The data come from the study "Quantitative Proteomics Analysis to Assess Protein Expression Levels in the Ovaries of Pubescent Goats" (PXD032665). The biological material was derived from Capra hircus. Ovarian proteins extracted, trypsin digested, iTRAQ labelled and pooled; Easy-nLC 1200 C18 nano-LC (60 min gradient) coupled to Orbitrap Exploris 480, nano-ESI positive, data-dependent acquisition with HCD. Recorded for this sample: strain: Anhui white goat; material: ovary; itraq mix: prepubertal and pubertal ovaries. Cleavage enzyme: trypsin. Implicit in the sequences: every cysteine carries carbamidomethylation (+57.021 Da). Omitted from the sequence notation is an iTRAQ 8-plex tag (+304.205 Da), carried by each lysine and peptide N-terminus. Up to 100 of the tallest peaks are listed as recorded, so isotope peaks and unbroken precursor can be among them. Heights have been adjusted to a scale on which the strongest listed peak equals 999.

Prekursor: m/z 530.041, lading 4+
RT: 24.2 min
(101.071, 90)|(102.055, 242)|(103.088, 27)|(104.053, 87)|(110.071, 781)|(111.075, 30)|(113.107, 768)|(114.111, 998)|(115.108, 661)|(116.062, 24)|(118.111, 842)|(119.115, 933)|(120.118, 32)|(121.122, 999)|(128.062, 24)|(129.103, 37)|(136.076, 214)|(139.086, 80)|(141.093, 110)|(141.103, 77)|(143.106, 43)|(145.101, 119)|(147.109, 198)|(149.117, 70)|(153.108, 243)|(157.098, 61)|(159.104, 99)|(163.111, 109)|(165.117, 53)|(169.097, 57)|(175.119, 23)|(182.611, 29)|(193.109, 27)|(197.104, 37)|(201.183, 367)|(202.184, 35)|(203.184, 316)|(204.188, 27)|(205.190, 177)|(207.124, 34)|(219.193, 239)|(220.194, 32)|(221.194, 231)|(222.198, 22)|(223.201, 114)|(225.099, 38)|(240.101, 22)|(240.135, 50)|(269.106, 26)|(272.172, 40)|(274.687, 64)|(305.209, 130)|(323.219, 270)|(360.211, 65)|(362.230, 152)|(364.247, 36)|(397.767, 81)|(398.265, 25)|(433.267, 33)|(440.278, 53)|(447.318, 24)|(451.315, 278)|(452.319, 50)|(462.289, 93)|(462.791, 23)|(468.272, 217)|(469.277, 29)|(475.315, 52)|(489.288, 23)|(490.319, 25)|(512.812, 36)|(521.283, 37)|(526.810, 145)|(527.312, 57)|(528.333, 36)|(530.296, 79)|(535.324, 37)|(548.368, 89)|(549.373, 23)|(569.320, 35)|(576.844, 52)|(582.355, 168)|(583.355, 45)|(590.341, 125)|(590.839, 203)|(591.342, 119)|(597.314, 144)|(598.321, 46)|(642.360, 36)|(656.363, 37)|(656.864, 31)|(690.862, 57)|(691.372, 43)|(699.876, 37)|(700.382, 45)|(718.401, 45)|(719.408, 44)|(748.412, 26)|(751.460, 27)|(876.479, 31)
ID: GKEEQMSHMK
Probability: 0.99
Close rivals: none in contention
Calculated monoisotopic mass: 2116.1537 Da
Intensity explained: 60%
Measured neutral mass: 2116.135 Da
Residues whose order the peaks leave open: none
Fragment assignments: 451.315 [y1], 582.355 [y2], 360.211 [y3^2], 362.230 [b1], 397.767 [b2^2], 462.289 [b3^2], 526.810 [b4^2], 590.839 [b5^2], 656.363 [b6^2], 699.876 [b7^2], 101.071 [Q immonium], 102.055 [E immonium], 104.053 [M immonium], 110.071 [H immonium], 305.209 [intact tag], 113.107 [tag reporter], 114.111 [tag reporter], 115.108 [tag reporter], 118.111 [tag reporter], 119.115 [tag reporter], 120.118 [tag reporter], 121.122 [tag reporter], 111.075 [H immonium iso1], 452.319 [y1 iso1], 462.791 [b3^2 iso1], 527.312 [b4^2 iso1], 583.355 [y2 iso1], 591.342 [b5^2 iso1], 656.864 [b6^2 iso1], 700.382 [b7^2 iso1]